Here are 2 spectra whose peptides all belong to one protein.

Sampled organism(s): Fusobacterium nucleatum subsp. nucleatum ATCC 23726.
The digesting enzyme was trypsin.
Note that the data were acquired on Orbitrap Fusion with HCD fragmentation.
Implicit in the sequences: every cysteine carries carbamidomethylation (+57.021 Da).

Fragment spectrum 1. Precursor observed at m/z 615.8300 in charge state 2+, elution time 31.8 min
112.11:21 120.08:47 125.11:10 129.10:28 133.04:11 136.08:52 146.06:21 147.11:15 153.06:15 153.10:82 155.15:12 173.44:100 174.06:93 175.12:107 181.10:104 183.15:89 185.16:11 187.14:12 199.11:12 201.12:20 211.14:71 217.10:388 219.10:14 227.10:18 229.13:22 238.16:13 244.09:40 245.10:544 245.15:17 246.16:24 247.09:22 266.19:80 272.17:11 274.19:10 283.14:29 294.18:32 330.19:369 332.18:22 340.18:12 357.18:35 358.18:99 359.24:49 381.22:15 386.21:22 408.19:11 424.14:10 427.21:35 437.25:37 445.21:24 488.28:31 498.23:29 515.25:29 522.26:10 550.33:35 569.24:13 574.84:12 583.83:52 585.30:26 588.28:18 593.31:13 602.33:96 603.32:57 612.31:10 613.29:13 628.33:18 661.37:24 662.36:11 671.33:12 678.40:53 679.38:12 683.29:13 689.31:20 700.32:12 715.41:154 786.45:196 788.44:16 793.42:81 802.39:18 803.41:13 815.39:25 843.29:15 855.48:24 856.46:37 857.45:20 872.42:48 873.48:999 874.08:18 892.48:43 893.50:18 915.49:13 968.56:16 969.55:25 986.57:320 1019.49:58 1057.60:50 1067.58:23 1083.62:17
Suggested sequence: [Delta:H(2)C(2)]-M[Oxidation]AISALNEIAR
Reliability: 0.90
Annotation:
  146.06 a1
  174.06 b1
  175.12 y1
  181.10 b2-CH4SO
  217.10 a2
  229.13 y2-NH3
  244.09 internal-NE
  245.10 b2
  246.16 y2
  294.18 b3-CH4SO
  330.19 a3
  357.18 internal-LNE
  358.18 b3
  359.24 y3
  427.21 b4-H2O
  437.25 y8²⁺
  445.21 b4
  488.28 y4
  498.23 b5-H2O
  583.83 prec-CH4SO²⁺
  585.30 y5-NH3
  602.33 y5
  679.38 b7-CH4SO
  715.41 y6
  786.45 y7
  855.48 y8-H2O
  856.46 y8-NH3
  872.42 b8
  873.48 y8
  968.56 y9-H2O
  969.55 y9-NH3
  986.57 y9
  1057.60 y10

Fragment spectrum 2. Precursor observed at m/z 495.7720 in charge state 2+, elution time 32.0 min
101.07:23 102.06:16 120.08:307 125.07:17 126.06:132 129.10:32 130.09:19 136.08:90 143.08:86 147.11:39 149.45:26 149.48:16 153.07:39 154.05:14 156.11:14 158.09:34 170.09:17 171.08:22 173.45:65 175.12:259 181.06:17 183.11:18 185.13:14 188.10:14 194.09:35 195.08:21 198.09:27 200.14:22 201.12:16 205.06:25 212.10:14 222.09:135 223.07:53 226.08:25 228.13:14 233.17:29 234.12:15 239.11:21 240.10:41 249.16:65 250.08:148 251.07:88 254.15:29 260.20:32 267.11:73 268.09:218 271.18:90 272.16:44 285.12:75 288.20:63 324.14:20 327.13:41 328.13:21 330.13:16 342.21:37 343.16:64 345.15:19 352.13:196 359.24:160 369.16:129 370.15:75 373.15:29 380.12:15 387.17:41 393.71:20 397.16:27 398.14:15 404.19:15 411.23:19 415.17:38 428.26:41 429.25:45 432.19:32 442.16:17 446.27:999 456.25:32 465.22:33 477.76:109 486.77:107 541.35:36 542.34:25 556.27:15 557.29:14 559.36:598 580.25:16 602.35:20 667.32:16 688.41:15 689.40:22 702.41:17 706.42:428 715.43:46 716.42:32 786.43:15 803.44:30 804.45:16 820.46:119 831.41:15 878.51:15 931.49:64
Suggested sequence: [Acetyl]-QNFLSAIR
Reliability: 0.90
Annotation:
  101.07 immonium Q
  120.08 immonium F
  143.08 a1
  158.09 y1-NH3
  171.08 b1
  175.12 y1
  183.11 internal-LS-H2O
  185.13 internal-AI
  201.12 internal-LS
  267.11 b2-H2O
  268.09 b2-NH3
  271.18 y2-NH3
  285.12 b2
  288.20 y2
  342.21 y3-NH3
  359.24 y3
  404.19 a3
  415.17 b3-NH3
  429.25 y4-NH3
  432.19 b3
  446.27 y4
  486.77 prec-H2O²⁺
  541.35 y5-H2O
  559.36 y5
  688.41 y6-H2O
  689.40 y6-NH3
  706.42 y6
  803.44 y7-NH3
  820.46 y7

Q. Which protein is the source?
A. DNA polymerase III, beta subunit (dnaN, D5RFT5).

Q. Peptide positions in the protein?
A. QNFLSAIR (8-15), MAISALNEIAR (303-313).

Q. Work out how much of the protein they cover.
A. 19 of the 381 residues, or 5%.